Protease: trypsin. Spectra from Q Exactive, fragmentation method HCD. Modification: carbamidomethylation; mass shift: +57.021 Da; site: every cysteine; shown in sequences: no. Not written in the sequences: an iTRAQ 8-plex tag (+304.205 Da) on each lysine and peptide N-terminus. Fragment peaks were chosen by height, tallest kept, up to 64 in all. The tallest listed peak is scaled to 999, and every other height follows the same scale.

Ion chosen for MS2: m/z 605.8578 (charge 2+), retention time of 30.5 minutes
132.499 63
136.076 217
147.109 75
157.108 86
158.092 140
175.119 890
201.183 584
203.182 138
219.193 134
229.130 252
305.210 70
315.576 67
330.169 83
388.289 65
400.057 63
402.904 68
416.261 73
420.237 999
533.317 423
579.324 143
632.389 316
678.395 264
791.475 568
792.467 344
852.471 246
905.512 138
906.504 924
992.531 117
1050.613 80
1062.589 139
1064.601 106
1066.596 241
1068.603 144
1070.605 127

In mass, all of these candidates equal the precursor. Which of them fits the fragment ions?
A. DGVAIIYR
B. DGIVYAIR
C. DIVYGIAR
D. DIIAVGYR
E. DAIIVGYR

Final answer: C, DIVYGIAR.

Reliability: 0.99
Peak annotations:
175.12  y1
416.26  y4
579.32  y5
678.40  y6
791.48  y7
420.24  b1
533.32  b2
632.39  b3
852.47  b5
157.11  y1-H2O
158.09  y1-NH3
229.13  y2-NH3
136.08  immonium Y
305.21  intact tag